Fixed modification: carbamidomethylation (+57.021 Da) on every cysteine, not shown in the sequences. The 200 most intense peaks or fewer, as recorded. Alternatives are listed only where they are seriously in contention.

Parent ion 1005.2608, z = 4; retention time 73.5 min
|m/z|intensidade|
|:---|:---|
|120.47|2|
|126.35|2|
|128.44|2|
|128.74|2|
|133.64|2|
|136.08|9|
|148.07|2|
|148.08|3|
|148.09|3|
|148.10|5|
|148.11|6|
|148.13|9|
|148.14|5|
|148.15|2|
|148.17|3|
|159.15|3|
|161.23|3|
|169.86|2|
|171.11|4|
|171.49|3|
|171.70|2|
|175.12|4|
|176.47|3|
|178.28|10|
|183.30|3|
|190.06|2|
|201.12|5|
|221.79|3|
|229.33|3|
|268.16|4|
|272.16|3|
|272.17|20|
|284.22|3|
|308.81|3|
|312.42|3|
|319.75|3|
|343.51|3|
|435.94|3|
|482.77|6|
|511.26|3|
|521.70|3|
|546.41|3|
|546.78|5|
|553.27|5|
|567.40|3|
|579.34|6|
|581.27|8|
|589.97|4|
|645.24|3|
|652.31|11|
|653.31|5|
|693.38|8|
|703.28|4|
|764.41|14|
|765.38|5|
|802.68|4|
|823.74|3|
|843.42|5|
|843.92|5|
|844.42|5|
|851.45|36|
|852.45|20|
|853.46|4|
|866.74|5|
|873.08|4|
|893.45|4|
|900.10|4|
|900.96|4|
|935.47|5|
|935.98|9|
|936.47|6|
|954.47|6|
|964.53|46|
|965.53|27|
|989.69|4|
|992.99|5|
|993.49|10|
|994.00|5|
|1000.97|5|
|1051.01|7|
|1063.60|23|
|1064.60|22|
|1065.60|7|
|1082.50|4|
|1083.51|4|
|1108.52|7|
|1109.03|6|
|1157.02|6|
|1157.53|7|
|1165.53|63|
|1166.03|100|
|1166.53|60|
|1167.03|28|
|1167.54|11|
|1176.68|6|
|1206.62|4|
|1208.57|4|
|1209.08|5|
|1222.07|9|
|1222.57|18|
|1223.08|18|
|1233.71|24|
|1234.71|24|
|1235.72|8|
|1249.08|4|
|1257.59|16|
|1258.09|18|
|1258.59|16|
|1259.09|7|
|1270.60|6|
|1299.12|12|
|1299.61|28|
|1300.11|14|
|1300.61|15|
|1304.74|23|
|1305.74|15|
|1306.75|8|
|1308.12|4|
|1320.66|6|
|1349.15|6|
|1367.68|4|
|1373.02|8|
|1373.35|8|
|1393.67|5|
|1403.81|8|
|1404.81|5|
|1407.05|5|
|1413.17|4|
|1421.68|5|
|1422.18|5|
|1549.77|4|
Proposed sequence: GGTDLHALQQALDVEHLADDDDIATVAGLVISANGHIPR (99%)
Mods: none | Molecular formula: C172H277N51O60 | Calculated monoisotopic mass: 4017.0192 Da | Mass error: -1.3 ppm | Share of listed intensity explained: 78% | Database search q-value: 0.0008 | Protein match: UPF0053 inner membrane protein YoaE (yoaE, P0AEC2) | Protein positions: 442-480 | Measured neutral mass: 4017.014 Da | Order not shown by the fragments: G1-H6, L12-D13, V14-H16, L17-A18, G35-I37
Matched peaks: 175.12 [y1]; 272.17 [y2]; 579.34 [y5]; 693.38 [y6]; 764.41 [y7]; 851.45 [y8]; 964.53 [y9]; 482.77 [y9^2]; 1063.60 [y10]; 1176.68 [y11]; 1233.71 [y12]; 1304.74 [y13]; 1403.81 [y14]; 581.27 [b6]; 652.31 [b7]; 765.38 [b8]; 893.45 [b9]; 511.26 [b10^2]; 546.78 [b11^2]; 1320.66 [b13]; 843.42 [b16^2]; 935.47 [b18^2]; 992.99 [b19^2]; 1165.53 [b22^2]; 1222.07 [b23^2]; 1257.59 [b24^2]; 1308.12 [b25^2]; 1421.68 [b28^2]; 1157.02 [b22-NH3^2]; 1249.08 [b24-NH3^2]; 1299.12 [b25-H2O^2]; 1299.61 [b25-NH3^2]; 1349.15 [b26-NH3^2]; 1413.17 [b28-NH3^2]; 553.27 [a6]; 171.11 [internal-VA]; 201.12 [internal-TV]; 272.16 [internal-ATV]; 653.31 [b7 M+1]; 843.92 [b16^2 M+1]; 844.42 [b16^2 M+2]; 852.45 [y8 M+1]; 853.46 [y8 M+2]; 935.98 [b18^2 M+1]; 936.47 [b18^2 M+2]; 965.53 [y9 M+1]; 993.49 [b19^2 M+1]; 994.00 [b19^2 M+2]; 1064.60 [y10 M+1]; 1065.60 [y10 M+2]; 1157.53 [b22-NH3^2 M+1]; 1166.03 [b22^2 M+1]; 1166.53 [b22^2 M+2]; 1167.03 [b22^2 M+3]; 1222.57 [b23^2 M+1]; 1223.08 [b23^2 M+2]; 1234.71 [y12 M+1]; 1235.72 [y12 M+2]; 1258.09 [b24^2 M+1]; 1258.59 [b24^2 M+2]; 1259.09 [b24^2 M+3]; 1300.11 [b25-NH3^2 M+1]; 1300.61 [b25-NH3^2 M+2]; 1305.74 [y13 M+1]; 1306.75 [y13 M+2]; 1422.18 [b28^2 M+1]

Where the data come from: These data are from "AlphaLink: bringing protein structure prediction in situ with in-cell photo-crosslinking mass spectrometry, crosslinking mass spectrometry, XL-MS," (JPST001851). Species sampled: Escherichia coli. Photo-leucine labelled E. coli UV-crosslinked in cells; membrane enrichment, SDS-PAGE in-gel trypsin digestion, SCX then SEC fractionation; C18 nanoLC on Orbitrap Fusion Lumos, DDA, decision-tree HCD, Orbitrap MS2. Sample details: run type: fraction series; strain: K12; material: cells; treatment: photo-leucine labelling and in-cell UV crosslinking; dose: 0.75 mM photo-leucine; time: 22 h growth; medium: M9 minimal medium with 0.2% glucose; extract: membrane fraction, crosslinked peptides enriched by SCX and SEC; fraction: SCX20_SEC6. The proteins underwent trypsin digestion. Tandem mass spectra were obtained on Orbitrap Fusion Lumos.